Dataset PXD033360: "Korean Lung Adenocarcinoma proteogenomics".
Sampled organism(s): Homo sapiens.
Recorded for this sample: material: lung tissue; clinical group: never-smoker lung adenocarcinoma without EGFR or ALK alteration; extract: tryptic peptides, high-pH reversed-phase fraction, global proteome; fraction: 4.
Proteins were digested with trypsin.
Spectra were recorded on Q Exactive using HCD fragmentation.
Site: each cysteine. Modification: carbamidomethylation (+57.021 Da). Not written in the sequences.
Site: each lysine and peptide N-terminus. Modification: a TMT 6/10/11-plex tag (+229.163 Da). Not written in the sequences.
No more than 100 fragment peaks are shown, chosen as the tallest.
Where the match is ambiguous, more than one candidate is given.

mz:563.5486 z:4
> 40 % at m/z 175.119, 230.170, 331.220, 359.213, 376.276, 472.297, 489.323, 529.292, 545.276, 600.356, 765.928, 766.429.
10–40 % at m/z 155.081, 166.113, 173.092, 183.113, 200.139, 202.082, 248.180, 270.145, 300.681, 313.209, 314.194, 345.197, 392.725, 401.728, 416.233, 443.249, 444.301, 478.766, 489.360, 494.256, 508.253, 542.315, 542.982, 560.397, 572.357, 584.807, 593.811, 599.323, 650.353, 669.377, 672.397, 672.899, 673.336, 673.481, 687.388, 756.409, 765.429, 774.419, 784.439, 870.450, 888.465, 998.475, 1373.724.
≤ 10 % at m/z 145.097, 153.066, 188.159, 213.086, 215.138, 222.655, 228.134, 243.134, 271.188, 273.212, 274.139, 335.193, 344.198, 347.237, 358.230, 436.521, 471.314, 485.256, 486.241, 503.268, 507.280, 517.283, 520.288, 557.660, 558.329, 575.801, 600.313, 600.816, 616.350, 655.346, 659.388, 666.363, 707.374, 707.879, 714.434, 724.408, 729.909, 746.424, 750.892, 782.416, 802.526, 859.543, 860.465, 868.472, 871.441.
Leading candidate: EIQSSNLETAM(ox)SVIGDRR
P(correct): 0.90
PTMs: oxidation on M11
Calculated mass: 2250.1477 Da
Explained intensity: 50%
Bond coverage: 11 of 17
Observed mass: 2250.165 Da
Residues the ladder does not order: L7-M11, S12-V13, G15-D16
Ions assigned:
| m/z | ion |
|---|---|
| 145.10 | int. TA-CO |
| 155.08 | int. TA-H2O |
| 166.11 | y2 2+ |
| 173.09 | int. TA |
| 175.12 | y1 |
| 200.14 | int. NL-CO |
| 202.08 | int. SN |
| 228.13 | int. NL |
| 230.17 | intact tag |
| 243.13 | y4-H2O 2+ |
| 313.21 | y2-H2O |
| 314.19 | y2-NH3 |
| 331.22 | y2 |
| 359.21 | b1 |
| 392.73 | y7-H2O 2+ |
| 401.73 | y7 2+ |
| 444.30 | a2 |
| 472.30 | b2 |
| 485.26 | y4-H2O |
| 486.24 | y4-NH3 |
| 503.27 | y4 |
| 572.36 | a3 |
| 599.32 | y5-NH3 |
| 600.36 | b3 |
| 616.35 | y5 |
| 659.39 | a4 |
| 669.38 | b4-H2O |
| 687.39 | b4 |
| 746.42 | a5 |
| 756.41 | b5-H2O |
| 774.42 | b5 |
| 784.44 | y7-H2O |
| 860.47 | a6 |
| 870.45 | b6-H2O |
| 871.44 | b6-NH3 |
| 888.47 | b6 |